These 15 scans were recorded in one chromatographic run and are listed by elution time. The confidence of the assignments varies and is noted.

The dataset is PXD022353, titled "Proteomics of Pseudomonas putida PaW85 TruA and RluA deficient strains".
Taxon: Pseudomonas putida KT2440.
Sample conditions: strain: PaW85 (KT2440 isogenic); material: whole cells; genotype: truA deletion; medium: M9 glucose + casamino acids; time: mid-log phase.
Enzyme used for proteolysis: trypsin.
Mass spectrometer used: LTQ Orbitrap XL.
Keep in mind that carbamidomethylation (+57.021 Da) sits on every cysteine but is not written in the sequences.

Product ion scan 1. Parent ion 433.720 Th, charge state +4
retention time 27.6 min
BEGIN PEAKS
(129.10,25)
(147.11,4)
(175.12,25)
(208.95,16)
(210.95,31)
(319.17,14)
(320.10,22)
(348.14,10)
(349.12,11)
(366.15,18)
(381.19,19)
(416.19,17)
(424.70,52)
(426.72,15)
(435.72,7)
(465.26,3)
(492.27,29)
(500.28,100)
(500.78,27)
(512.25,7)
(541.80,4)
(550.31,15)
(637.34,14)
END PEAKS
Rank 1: NPHNGEVIETKGGNHK as its M+1 isotope
ID confidence: fairly high, 90%
Runners-up: none in contention
Theoretical neutral mass: 1729.8496 Da
Cleavages seen: 5 of 15
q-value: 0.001
Fragment matches:
BEGIN PEAKS
(129.10,25) "y1-H2O"
(147.11,4) "y1"
(175.12,25) "none"
(208.95,16) "none"
(210.95,31) "none"
(319.17,14) "none"
(320.10,22) "none"
(348.14,10) "none"
(349.12,11) "none"
(366.15,18) "none"
(381.19,19) "y3-NH3"
(416.19,17) "none"
(424.70,52) "none"
(426.72,15) "y8-H2O++"
(435.72,7) "y8++"
(465.26,3) "none"
(492.27,29) "y9++"
(500.28,100) "none"
(500.78,27) "none"
(512.25,7) "y5"
(541.80,4) "y10++"
(550.31,15) "none"
(637.34,14) "none"
END PEAKS

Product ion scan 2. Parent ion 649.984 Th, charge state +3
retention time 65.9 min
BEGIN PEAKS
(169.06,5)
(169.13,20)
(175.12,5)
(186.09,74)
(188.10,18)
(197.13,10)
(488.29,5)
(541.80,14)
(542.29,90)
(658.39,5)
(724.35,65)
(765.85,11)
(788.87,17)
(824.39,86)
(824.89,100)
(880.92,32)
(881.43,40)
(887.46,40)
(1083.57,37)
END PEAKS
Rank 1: ANIAEPRGEFEEDGQKR as its M+2 isotope
ID confidence: fairly high, 90%
Runners-up: none in contention
Theoretical neutral mass: 1944.9290 Da
Cleavages seen: 6 of 16
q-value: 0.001
Fragment matches:
BEGIN PEAKS
(169.06,5) "b2-NH3"
(169.13,20) "none"
(175.12,5) "y1"
(186.09,74) "b2"
(188.10,18) "none"
(197.13,10) "none"
(488.29,5) "y4"
(541.80,14) "none"
(542.29,90) "none"
(658.39,5) "none"
(724.35,65) "y12++"
(765.85,11) "none"
(788.87,17) "y13++"
(824.39,86) "y14++"
(824.89,100) "y14++ M+1"
(880.92,32) "y15++"
(881.43,40) "y15++ M+1"
(887.46,40) "none"
(1083.57,37) "none"
END PEAKS

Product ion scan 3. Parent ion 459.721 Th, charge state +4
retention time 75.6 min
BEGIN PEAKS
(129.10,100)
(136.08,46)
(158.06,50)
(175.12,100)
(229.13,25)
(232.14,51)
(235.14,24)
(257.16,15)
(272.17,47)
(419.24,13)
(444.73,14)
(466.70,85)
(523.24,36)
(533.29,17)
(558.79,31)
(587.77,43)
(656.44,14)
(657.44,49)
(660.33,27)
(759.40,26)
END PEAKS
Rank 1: RCNSREELEQNFPR as its M+1 isotope
ID confidence: high, 99%
Runners-up: none in contention
Theoretical neutral mass: 1833.8540 Da
Cleavages seen: 7 of 13
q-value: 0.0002
Fragment matches:
BEGIN PEAKS
(129.10,100) "none"
(136.08,46) "none"
(158.06,50) "none"
(175.12,100) "y1"
(229.13,25) "none"
(232.14,51) "none"
(235.14,24) "none"
(257.16,15) "none"
(272.17,47) "y2"
(419.24,13) "y3"
(444.73,14) "none"
(466.70,85) "b7++"
(523.24,36) "b8++"
(533.29,17) "y4"
(558.79,31) "none"
(587.77,43) "b9++"
(656.44,14) "none"
(657.44,49) "none"
(660.33,27) "none"
(759.40,26) "none"
END PEAKS

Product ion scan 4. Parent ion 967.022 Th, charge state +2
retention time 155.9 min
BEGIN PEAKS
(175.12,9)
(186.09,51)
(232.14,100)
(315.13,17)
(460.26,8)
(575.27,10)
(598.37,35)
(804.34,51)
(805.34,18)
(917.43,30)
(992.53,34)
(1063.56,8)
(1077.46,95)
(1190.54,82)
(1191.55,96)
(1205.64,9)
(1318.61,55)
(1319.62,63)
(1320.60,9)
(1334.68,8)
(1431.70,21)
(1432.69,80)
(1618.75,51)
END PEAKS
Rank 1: TLAALEQAAAHEQPLNVR as its M+1 isotope
ID confidence: medium, 80%
Runners-up: none in contention
Fragment matches:
BEGIN PEAKS
(175.12,9) "y1"
(186.09,51) "none"
(232.14,100) "none"
(315.13,17) "none"
(460.26,8) "none"
(575.27,10) "none"
(598.37,35) "y5"
(804.34,51) "none"
(805.34,18) "none"
(917.43,30) "none"
(992.53,34) "y8"
(1063.56,8) "y9"
(1077.46,95) "none"
(1190.54,82) "none"
(1191.55,96) "none"
(1205.64,9) "y11"
(1318.61,55) "none"
(1319.62,63) "none"
(1320.60,9) "none"
(1334.68,8) "b13"
(1431.70,21) "b14"
(1432.69,80) "b14 M+1"
(1618.75,51) "none"
END PEAKS

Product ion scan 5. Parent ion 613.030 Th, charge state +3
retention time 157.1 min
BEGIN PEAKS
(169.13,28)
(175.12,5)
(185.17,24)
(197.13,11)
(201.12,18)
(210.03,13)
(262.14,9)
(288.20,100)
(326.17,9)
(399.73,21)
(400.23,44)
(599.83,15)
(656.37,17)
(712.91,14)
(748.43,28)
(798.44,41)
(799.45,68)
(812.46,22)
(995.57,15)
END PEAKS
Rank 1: VLQALLSEQVPVRDIR as its M+1 isotope
ID confidence: fairly high, 90%
Runners-up: none in contention
Theoretical neutral mass: 1835.0629 Da
Cleavages seen: 7 of 15
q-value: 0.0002
Fragment matches:
BEGIN PEAKS
(169.13,28) "internal VP-CO"
(175.12,5) "y1"
(185.17,24) "a2"
(197.13,11) "internal VP"
(201.12,18) "internal LS"
(210.03,13) "none"
(262.14,9) "none"
(288.20,100) "y2"
(326.17,9) "none"
(399.73,21) "none"
(400.23,44) "none"
(599.83,15) "y10++"
(656.37,17) "y11++"
(712.91,14) "y12++"
(748.43,28) "y13++"
(798.44,41) "none"
(799.45,68) "none"
(812.46,22) "y14++"
(995.57,15) "none"
END PEAKS

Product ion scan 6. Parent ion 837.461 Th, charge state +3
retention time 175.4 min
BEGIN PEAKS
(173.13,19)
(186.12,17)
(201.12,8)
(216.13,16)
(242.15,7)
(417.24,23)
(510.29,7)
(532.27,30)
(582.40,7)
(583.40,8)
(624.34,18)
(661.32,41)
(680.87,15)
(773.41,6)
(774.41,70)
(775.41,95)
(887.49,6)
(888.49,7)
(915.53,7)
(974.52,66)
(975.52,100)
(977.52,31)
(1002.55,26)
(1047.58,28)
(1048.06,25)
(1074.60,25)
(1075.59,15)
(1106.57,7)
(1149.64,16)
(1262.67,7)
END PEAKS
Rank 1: SLSKPQALGHVELFSGTAEAVLVR as its M+1 isotope
ID confidence: fairly high, 90%
Runners-up: none in contention
Theoretical neutral mass: 2508.3700 Da
Cleavages seen: 7 of 23
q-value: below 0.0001
Fragment matches:
BEGIN PEAKS
(173.13,19) "a2"
(186.12,17) "none"
(201.12,8) "b2"
(216.13,16) "none"
(242.15,7) "none"
(417.24,23) "none"
(510.29,7) "b10++"
(532.27,30) "none"
(582.40,7) "none"
(583.40,8) "none"
(624.34,18) "b12++"
(661.32,41) "none"
(680.87,15) "b13++"
(773.41,6) "none"
(774.41,70) "none"
(775.41,95) "none"
(887.49,6) "none"
(888.49,7) "none"
(915.53,7) "y9"
(974.52,66) "none"
(975.52,100) "none"
(977.52,31) "none"
(1002.55,26) "y10"
(1047.58,28) "y20++"
(1048.06,25) "none"
(1074.60,25) "none"
(1075.59,15) "none"
(1106.57,7) "none"
(1149.64,16) "y11"
(1262.67,7) "none"
END PEAKS

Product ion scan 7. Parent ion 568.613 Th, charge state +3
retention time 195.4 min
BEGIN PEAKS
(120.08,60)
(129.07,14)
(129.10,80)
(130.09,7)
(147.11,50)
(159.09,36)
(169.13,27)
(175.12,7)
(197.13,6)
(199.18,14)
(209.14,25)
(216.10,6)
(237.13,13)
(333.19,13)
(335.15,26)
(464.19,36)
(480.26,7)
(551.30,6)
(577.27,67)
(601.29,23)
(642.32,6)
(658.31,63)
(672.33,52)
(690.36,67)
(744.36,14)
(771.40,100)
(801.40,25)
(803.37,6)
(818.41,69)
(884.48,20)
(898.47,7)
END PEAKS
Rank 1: TNGFDNFDKIAFWK as its M+1 isotope
ID confidence: high, 99%
Runners-up: none in contention
Theoretical neutral mass: 1701.8151 Da
Cleavages seen: 7 of 13
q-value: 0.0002
Fragment matches:
BEGIN PEAKS
(120.08,60) "immonium F"
(129.07,14) "none"
(129.10,80) "y1-H2O"
(130.09,7) "y1-NH3"
(147.11,50) "y1"
(159.09,36) "immonium W"
(169.13,27) "none"
(175.12,7) "none"
(197.13,6) "none"
(199.18,14) "none"
(209.14,25) "none"
(216.10,6) "b2"
(237.13,13) "none"
(333.19,13) "y2"
(335.15,26) "none"
(464.19,36) "none"
(480.26,7) "y3"
(551.30,6) "y4"
(577.27,67) "none"
(601.29,23) "none"
(642.32,6) "y10++"
(658.31,63) "none"
(672.33,52) "none"
(690.36,67) "none"
(744.36,14) "y12++"
(771.40,100) "none"
(801.40,25) "y13++"
(803.37,6) "none"
(818.41,69) "none"
(884.48,20) "none"
(898.47,7) "none"
END PEAKS

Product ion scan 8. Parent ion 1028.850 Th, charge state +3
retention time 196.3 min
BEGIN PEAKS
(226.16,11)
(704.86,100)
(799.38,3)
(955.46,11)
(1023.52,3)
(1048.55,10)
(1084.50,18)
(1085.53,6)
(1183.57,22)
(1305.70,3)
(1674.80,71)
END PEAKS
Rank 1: FVGPNDRIVVEAFDDPKVEGVTCYLSR as its M+2 isotope
ID confidence: low, 60%
Runners-up: none in contention
Fragment matches:
BEGIN PEAKS
(226.16,11) "internal PK"
(704.86,100) "y12++"
(799.38,3) "y6"
(955.46,11) "y8"
(1023.52,3) "none"
(1048.55,10) "none"
(1084.50,18) "y9"
(1085.53,6) "none"
(1183.57,22) "y10"
(1305.70,3) "none"
(1674.80,71) "b15"
END PEAKS

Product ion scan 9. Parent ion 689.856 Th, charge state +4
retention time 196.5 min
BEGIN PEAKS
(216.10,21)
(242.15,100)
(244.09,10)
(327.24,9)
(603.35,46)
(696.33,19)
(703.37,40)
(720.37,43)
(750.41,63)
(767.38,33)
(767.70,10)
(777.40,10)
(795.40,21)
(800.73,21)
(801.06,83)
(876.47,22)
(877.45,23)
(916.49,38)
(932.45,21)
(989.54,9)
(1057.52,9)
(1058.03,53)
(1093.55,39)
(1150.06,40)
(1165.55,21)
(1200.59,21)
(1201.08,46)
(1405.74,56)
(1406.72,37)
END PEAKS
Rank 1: AIGLTGGAFYNHFPSKDDLFSEIVR as its M+2 isotope
ID confidence: low, 50%
Runners-up: AIGLTGGAFYNHFPSKDDLFTEVVR as its M+2 isotope, low, 40%
Fragment matches for the first candidate:
BEGIN PEAKS
(216.10,21) "internal TGG"
(242.15,100) "b3"
(244.09,10) "none"
(327.24,9) "none"
(603.35,46) "y5"
(696.33,19) "none"
(703.37,40) "y12++"
(720.37,43) "none"
(750.41,63) "y6"
(767.38,33) "b15++"
(767.70,10) "none"
(777.40,10) "none"
(795.40,21) "none"
(800.73,21) "y21+++"
(801.06,83) "y21+++ M+1"
(876.47,22) "none"
(877.45,23) "none"
(916.49,38) "none"
(932.45,21) "none"
(989.54,9) "none"
(1057.52,9) "y17++"
(1058.03,53) "y17++ M+1"
(1093.55,39) "y9"
(1150.06,40) "y20++"
(1165.55,21) "none"
(1200.59,21) "y21++"
(1201.08,46) "none"
(1405.74,56) "y12"
(1406.72,37) "none"
END PEAKS

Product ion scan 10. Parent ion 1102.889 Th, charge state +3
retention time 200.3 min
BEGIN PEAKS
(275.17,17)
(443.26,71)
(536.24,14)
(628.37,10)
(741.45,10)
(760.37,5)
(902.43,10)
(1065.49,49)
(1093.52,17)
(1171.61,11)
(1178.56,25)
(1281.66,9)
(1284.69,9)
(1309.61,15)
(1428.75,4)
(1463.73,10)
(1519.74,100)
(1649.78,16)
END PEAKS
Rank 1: DVSKVVIDESVIEGTSQPLMIYENSEPQAK as its M+1 isotope
ID confidence: fairly high, 90%
Runners-up: none in contention
Theoretical neutral mass: 3304.6385 Da
Cleavages seen: 10 of 29
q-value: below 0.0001
Fragment matches:
BEGIN PEAKS
(275.17,17) "none"
(443.26,71) "y4"
(536.24,14) "none"
(628.37,10) "b6"
(741.45,10) "b7"
(760.37,5) "y13++"
(902.43,10) "y8"
(1065.49,49) "y9"
(1093.52,17) "none"
(1171.61,11) "b11"
(1178.56,25) "y10"
(1281.66,9) "none"
(1284.69,9) "b12"
(1309.61,15) "y11"
(1428.75,4) "none"
(1463.73,10) "none"
(1519.74,100) "y13"
(1649.78,16) "none"
END PEAKS

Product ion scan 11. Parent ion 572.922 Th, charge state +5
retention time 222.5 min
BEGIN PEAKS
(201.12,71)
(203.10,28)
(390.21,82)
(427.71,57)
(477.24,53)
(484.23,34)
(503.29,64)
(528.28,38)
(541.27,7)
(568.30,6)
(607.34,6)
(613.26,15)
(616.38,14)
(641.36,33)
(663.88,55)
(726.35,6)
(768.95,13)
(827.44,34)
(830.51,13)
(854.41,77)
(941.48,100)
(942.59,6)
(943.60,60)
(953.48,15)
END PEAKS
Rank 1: LGLEHVLLVSHQPLVGTLVGALEHGDR as its M+1 isotope
ID confidence: low, 60%
Runners-up: none in contention
Fragment matches:
BEGIN PEAKS
(201.12,71) "none"
(203.10,28) "none"
(390.21,82) "none"
(427.71,57) "y8++"
(477.24,53) "y9++"
(484.23,34) "y4"
(503.29,64) "none"
(528.28,38) "none"
(541.27,7) "none"
(568.30,6) "none"
(607.34,6) "none"
(613.26,15) "none"
(616.38,14) "none"
(641.36,33) "none"
(663.88,55) "b12++"
(726.35,6) "y6"
(768.95,13) "b14++"
(827.44,34) "none"
(830.51,13) "none"
(854.41,77) "y8"
(941.48,100) "none"
(942.59,6) "none"
(943.60,60) "none"
(953.48,15) "y9"
END PEAKS

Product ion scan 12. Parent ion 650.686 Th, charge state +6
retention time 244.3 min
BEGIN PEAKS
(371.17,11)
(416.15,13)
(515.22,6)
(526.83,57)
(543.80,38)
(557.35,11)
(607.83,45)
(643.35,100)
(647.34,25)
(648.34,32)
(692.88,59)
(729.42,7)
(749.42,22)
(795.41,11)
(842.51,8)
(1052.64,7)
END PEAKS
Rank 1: QMGVPVHINIEEIRKPELDAMLVAQSVAQQLERR as its M+1 isotope
ID confidence: low, 55%
Runners-up: none in contention
Fragment matches:
BEGIN PEAKS
(371.17,11) "none"
(416.15,13) "none"
(515.22,6) "none"
(526.83,57) "none"
(543.80,38) "y9++"
(557.35,11) "none"
(607.83,45) "y10++"
(643.35,100) "y11++"
(647.34,25) "none"
(648.34,32) "none"
(692.88,59) "y12++"
(729.42,7) "none"
(749.42,22) "y13++"
(795.41,11) "none"
(842.51,8) "none"
(1052.64,7) "none"
END PEAKS

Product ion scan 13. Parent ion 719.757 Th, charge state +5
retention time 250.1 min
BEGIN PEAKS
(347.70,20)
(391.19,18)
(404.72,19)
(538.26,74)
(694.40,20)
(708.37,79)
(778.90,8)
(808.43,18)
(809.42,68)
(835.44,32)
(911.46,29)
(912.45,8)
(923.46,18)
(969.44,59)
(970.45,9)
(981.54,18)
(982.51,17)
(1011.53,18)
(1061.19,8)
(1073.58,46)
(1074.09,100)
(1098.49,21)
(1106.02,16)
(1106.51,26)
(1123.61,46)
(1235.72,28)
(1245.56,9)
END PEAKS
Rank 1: AQITFDILMREGFETEHYIDIFDGGPTLHAR as its M+2 isotope
ID confidence: low, 60%
Runners-up: none in contention
Fragment matches:
BEGIN PEAKS
(347.70,20) "y6++"
(391.19,18) "none"
(404.72,19) "y8++"
(538.26,74) "none"
(694.40,20) "none"
(708.37,79) "none"
(778.90,8) "none"
(808.43,18) "y8"
(809.42,68) "none"
(835.44,32) "none"
(911.46,29) "none"
(912.45,8) "none"
(923.46,18) "y9"
(969.44,59) "none"
(970.45,9) "none"
(981.54,18) "none"
(982.51,17) "none"
(1011.53,18) "none"
(1061.19,8) "none"
(1073.58,46) "none"
(1074.09,100) "none"
(1098.49,21) "none"
(1106.02,16) "none"
(1106.51,26) "none"
(1123.61,46) "none"
(1235.72,28) "none"
(1245.56,9) "none"
END PEAKS

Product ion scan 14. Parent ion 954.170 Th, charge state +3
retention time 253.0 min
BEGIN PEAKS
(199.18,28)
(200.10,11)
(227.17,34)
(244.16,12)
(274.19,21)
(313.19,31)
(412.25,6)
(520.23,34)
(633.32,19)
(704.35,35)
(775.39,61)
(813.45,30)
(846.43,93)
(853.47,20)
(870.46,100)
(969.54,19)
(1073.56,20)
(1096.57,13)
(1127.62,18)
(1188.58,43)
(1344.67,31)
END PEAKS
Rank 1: LLLTMIEKFDGGPVGVDNLAAAISEER as its M+2 isotope
ID confidence: fairly high, 90%
Runners-up: none in contention
Theoretical neutral mass: 2857.4895 Da
Cleavages seen: 8 of 26
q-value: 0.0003
Fragment matches:
BEGIN PEAKS
(199.18,28) "a2"
(200.10,11) "none"
(227.17,34) "b2"
(244.16,12) "none"
(274.19,21) "none"
(313.19,31) "none"
(412.25,6) "none"
(520.23,34) "y4"
(633.32,19) "y5"
(704.35,35) "y6"
(775.39,61) "y7"
(813.45,30) "none"
(846.43,93) "y8"
(853.47,20) "none"
(870.46,100) "none"
(969.54,19) "none"
(1073.56,20) "none"
(1096.57,13) "none"
(1127.62,18) "none"
(1188.58,43) "y11"
(1344.67,31) "y13"
END PEAKS

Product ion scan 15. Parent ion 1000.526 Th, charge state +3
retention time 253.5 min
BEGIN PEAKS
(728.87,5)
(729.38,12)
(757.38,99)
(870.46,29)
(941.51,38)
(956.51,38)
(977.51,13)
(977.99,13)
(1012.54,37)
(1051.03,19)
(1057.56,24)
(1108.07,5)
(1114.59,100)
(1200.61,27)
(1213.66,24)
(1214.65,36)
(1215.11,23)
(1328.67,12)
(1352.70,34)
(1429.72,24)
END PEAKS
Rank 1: GSLETLSQREVQQLSEVGTGSLYTLFR as its M+1 isotope
ID confidence: fairly high, 90%
Runners-up: none in contention
Theoretical neutral mass: 2997.5407 Da
Cleavages seen: 8 of 26
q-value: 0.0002
Fragment matches:
BEGIN PEAKS
(728.87,5) "b13++"
(729.38,12) "none"
(757.38,99) "none"
(870.46,29) "none"
(941.51,38) "none"
(956.51,38) "y8"
(977.51,13) "none"
(977.99,13) "none"
(1012.54,37) "none"
(1051.03,19) "none"
(1057.56,24) "y9"
(1108.07,5) "none"
(1114.59,100) "y10"
(1200.61,27) "b11"
(1213.66,24) "y11"
(1214.65,36) "none"
(1215.11,23) "none"
(1328.67,12) "b12"
(1352.70,34) "none"
(1429.72,24) "y13"
END PEAKS